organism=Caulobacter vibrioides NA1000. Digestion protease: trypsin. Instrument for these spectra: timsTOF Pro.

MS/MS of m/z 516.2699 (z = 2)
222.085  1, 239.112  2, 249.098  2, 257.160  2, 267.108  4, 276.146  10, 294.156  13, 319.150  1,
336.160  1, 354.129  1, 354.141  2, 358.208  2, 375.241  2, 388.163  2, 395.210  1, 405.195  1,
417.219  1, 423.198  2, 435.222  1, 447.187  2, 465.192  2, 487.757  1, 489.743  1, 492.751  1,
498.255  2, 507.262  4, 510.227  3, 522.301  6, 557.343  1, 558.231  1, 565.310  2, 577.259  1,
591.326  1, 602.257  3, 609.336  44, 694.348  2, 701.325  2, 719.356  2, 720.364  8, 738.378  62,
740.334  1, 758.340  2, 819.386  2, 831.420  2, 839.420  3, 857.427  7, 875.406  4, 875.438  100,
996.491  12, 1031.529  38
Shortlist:
1. GVHESFTVR (confidence 99%)
Modifications: none; Calculated monoisotopic mass: 1030.5196 Da; Intensity explained: 83%; Cleavages seen: 6 of 8; Taxon: Caulobacter vibrioides; Neutral mass: 1030.525 Da; Termini: one end was not made by the enzyme; Residues whose order the peaks leave open: F6-T7, V8-R9
Interpreted peaks: {"y4": 522.301, "y5": 609.336, "y6": 738.378, "y7": 875.438, "y8 2+": 487.757, "b3": 294.156, "b4": 423.198, "b5": 510.227, "b7": 758.340, "y2-NH3": 257.160, "y3-NH3": 358.208, "y5-H2O": 591.326, "y6-H2O": 720.364, "b3-H2O": 276.146, "b7-H2O": 740.334, "precursor-H2O 2+": 507.262, "precursor": 1031.529, "internal HE-CO": 239.112, "internal HE-H2O": 249.098, "internal HE": 267.108, "internal HES": 354.141, "internal SFTV": 435.222}